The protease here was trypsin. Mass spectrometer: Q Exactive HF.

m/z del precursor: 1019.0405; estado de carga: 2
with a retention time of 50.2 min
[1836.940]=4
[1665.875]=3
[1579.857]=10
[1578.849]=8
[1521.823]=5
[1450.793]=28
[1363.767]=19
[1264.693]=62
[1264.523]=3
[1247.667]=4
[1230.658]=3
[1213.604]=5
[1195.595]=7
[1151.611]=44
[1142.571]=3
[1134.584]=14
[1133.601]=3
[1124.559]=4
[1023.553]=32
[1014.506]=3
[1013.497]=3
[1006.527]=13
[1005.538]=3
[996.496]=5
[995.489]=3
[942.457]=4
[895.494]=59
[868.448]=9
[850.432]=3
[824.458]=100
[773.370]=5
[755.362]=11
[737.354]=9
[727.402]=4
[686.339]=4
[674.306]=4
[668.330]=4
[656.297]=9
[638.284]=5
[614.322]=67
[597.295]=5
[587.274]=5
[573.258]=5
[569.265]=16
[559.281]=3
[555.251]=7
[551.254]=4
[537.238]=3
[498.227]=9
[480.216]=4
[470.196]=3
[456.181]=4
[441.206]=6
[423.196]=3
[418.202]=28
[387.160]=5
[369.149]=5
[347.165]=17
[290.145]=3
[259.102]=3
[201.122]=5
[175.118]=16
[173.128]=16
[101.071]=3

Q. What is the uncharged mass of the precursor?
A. Result 2036.066 Da; calc: (m/z − 1.00728) × 2.

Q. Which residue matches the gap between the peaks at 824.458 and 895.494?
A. The separation is 71.036, consistent with alanine (A) at residue mass 71.037.

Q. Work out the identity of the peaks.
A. y1 +R 175.12, y2 +D 290.15, y3 +G 347.17, y4 +A 418.20, y6 +PV 614.32, y7 +L 727.40, y8 +P 824.46, y9 +A 895.49, y10 +Q 1023.55, y11 +Q 1151.61, y12 +L 1264.69, y13 +V 1363.77, y14 +S 1450.79, y15 +A 1521.82, y16 +G 1578.85, y17 +S 1665.88, y20 +GGG 1836.94, b2 +TV 201.12, b8 587.27, b9 +S 674.31, b10 +V 773.37, b12 +LQ 1014.51, b13 +Q 1142.57, b14 +A 1213.60, y6-NH3 597.30, y10-H2O 1005.54, y10-NH3 1006.53, y11-H2O 1133.60, y11-NH3 1134.58, y12-NH3 1247.67, b6-H2O 441.21, b7-H2O 498.23, b8-H2O 569.27, b9-H2O 656.30, b10-H2O 755.36, b11-H2O 868.45, b12-H2O 996.50, b13-H2O 1124.56, b14-H2O 1195.60, a2 173.13, a8 559.28, int(GGGS) 259.10, immonium Q 101.07, y16 13C 1579.86

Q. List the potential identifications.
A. TVGGGSGASVLQQAPLPVAGDR (prob. 99%)